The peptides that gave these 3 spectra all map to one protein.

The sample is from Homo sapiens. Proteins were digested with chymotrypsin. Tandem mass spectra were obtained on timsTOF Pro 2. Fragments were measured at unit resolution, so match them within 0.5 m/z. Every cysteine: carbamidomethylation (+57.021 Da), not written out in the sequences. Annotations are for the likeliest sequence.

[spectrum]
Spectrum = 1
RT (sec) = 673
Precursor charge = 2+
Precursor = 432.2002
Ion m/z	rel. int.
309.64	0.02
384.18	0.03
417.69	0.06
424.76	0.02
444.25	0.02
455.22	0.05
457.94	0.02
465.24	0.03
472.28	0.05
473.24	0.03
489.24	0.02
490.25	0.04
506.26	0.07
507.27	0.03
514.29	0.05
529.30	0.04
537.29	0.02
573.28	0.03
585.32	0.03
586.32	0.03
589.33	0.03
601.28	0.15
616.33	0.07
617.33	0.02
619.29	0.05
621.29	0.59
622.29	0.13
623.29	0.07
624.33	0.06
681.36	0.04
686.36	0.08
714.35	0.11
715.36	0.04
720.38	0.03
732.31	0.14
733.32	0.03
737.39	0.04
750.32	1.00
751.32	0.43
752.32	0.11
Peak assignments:
y6	750.32
y5	621.29
y6 iso1	751.32
y6-H2O	732.31
y5 iso1	622.29
b6	714.35
a6	686.36
y4	506.26
b4	514.29
b6 iso1	715.36
b5	585.32
y4 iso1	507.27
y4-NH3	489.24
Rank 1: IEDRAEM
Confidence in the match: confident

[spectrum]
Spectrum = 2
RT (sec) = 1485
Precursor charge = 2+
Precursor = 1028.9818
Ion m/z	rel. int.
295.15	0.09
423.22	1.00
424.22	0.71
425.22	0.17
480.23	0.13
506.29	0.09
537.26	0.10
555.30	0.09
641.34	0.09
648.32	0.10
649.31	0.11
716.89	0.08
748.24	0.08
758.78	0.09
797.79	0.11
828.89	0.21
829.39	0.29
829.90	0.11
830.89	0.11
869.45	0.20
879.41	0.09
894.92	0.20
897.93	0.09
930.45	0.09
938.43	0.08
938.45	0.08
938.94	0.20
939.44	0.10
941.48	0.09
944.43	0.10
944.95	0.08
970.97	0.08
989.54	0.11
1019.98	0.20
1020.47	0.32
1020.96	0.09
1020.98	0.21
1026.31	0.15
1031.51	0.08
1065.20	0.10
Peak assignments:
y4	423.22
y10	1020.47
y16++	828.89
b18++	894.92
b8	869.45
precursor-H2O++	1019.98
b5-H2O	480.23
y6	648.32
b6-H2O	537.26
b6	555.30
b12++	641.34
y17++	879.41
b19++	938.45
Rank 1: AVETPGWKAPEDAGPQPGSY
Confidence in the match: confident

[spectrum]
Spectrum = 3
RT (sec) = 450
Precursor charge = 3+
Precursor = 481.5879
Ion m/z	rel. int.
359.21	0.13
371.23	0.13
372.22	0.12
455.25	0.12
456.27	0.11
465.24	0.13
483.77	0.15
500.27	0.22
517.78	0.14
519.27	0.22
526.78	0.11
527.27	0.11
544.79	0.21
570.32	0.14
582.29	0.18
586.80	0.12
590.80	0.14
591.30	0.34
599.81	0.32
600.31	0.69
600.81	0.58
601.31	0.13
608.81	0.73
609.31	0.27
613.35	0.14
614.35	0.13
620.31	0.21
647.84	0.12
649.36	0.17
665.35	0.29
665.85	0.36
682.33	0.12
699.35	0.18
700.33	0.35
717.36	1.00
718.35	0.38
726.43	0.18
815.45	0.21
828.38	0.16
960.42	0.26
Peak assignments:
y6	717.36
y10++	608.81
y6 iso1	718.35
b10++	591.30
y11++	665.35
y8	960.42
y4	519.27
y5	620.31
y9++	544.79
b6	726.43
b10-H2O++	582.29
y6-H2O	699.35
y7-H2O	828.38
b9-H2O++	517.78
y6++	359.21
b9++	526.78
Rank 1: LIQKNEPTKENE
Confidence in the match: confident

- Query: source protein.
  Heme-binding protein 2 (HEBP2, Q9Y5Z4).

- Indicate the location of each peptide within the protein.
  AVETPGWKAPEDAGPQPGSY (19-38), IEDRAEM (129-135), LIQKNEPTKENE (194-205).

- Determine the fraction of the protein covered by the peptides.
  They cover 39 of 205 residues (19%).